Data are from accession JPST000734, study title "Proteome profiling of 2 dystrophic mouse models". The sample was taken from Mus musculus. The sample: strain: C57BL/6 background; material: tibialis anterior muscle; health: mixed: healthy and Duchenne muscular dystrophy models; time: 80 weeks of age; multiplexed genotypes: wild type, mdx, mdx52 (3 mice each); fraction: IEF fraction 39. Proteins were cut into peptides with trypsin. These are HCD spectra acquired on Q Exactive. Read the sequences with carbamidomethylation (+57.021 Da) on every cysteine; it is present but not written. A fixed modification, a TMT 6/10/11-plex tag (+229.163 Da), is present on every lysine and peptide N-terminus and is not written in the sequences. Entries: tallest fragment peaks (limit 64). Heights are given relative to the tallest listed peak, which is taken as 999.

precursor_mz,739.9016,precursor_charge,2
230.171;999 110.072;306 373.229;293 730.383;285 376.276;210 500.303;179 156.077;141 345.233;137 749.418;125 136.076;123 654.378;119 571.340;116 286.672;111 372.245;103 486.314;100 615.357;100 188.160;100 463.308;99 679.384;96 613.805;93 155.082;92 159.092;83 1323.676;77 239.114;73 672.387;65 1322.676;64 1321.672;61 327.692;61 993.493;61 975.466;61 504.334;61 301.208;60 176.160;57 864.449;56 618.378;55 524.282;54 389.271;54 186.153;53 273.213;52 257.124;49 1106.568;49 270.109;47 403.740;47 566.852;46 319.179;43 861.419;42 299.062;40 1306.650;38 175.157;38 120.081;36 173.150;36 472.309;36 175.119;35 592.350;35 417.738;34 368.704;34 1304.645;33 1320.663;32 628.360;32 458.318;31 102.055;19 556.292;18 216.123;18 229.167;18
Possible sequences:
#1 E[Methyl]LEDMNQK [0.90]
Modifications: methylation on E1; Formula: C57[13C]8H109N13[15N]2O21S; Calculated mass: 1477.7852 Da; Error: +2.3 ppm; Explained intensity: 45%; Bonds covered: 7 of 7; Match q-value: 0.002; From protein: Troponin I, fast skeletal muscle (Tnni2, P13412); Position in protein: 92-99
Peak assignments:
* 376.276 = y1
* 504.334 = y2
* 618.378 = y3
* 749.418 = y4
* 864.449 = y5
* 993.493 = y6
* 1106.568 = y7
* 373.229 = b1
* 486.314 = b2
* 615.357 = b3
* 730.383 = b4
* 861.419 = b5
* 975.466 = b6
* 345.233 = a1
* 458.318 = a2
* 102.055 = Imm-E
* 230.171 = cleaved tag